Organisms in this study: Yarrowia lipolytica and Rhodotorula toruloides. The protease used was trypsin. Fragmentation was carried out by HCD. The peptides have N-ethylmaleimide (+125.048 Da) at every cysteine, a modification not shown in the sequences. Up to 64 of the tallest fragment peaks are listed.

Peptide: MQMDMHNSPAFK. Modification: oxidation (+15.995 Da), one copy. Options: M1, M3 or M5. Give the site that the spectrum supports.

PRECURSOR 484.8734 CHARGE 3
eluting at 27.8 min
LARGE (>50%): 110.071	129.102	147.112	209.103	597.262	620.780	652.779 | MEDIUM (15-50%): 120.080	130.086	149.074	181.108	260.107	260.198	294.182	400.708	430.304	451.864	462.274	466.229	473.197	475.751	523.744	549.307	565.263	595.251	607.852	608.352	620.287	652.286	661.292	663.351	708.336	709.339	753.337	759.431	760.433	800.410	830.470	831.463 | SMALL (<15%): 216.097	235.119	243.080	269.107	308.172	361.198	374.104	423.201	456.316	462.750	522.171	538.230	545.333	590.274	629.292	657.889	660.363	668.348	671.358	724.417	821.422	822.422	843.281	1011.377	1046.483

The peptide is MQM(ox)DMHNSPAFK, with the modification on M3. The signal assigned to b2 at 260.107, y10^2 at 597.262 and y11^2 at 661.292 is compatible with M3 and not with M1. Looking at y8^2 at 466.229, y9^2 at 523.744 and y9 at 1046.483, the match is with M3, not with M5.

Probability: 0.99
Interpreted peaks: {"110.07": "imm H", "120.08": "imm F", "129.10": "y1-18", "130.09": "y1-17", "147.11": "y1", "243.08": "b2-17", "260.11": "b2", "269.11": "int MH", "294.18": "y2", "400.71": "y7^2", "462.27": "y4", "466.23": "y8^2", "522.17": "b4", "523.74": "y9^2", "549.31": "y5", "565.26": "y10-64^2", "597.26": "y10^2", "629.29": "y11-64^2", "652.29": "y11-18^2", "652.78": "y11-17^2", "661.29": "y11^2", "663.35": "y6", "800.41": "y7", "1046.48": "y9"}